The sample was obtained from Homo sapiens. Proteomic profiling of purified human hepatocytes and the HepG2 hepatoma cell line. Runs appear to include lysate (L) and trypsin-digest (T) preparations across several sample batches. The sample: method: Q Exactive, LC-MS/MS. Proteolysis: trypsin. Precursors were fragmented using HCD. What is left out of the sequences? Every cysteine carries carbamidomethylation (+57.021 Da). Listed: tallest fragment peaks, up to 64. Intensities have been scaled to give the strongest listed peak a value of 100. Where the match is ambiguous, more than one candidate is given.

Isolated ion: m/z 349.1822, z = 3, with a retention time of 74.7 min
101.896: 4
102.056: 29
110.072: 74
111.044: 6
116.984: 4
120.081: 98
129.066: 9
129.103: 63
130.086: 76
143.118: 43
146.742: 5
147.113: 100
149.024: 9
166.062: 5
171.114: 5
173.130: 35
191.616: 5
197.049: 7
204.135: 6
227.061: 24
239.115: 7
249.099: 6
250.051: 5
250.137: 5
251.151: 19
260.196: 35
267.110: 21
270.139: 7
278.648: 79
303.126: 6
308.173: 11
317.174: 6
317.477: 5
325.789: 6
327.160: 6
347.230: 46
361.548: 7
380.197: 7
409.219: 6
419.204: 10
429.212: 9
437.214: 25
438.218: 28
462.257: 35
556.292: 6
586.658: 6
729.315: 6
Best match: GLHEFDSLK, probability 90%
Modified residues: none | Molecular formula: C47H72N12O15 | Calculated monoisotopic mass: 1044.5240 Da | Error: +0.7 ppm | Backbone bonds with an ion: 7 of 8 | Observed mass: 1044.525 Da | Residues whose order the peaks leave open: G1-L2
Peak labels: 102.06: imm(E) | 110.07: imm(H) | 120.08: imm(F) | 129.10: y1-H2O | 130.09: y1-NH3 | 143.12: a2 | 147.11: y1 | 171.11: b2 | 239.12: internal HE-CO | 249.10: internal HE-H2O | 251.15: internal LH | 260.20: y2 | 267.11: internal HE | 308.17: b3 | 347.23: y3 | 409.22: a4 | 419.20: b4-H2O | 429.21: y7-H2O^2+ | 437.21: b4 | 438.22: y7^2+ | 462.26: y4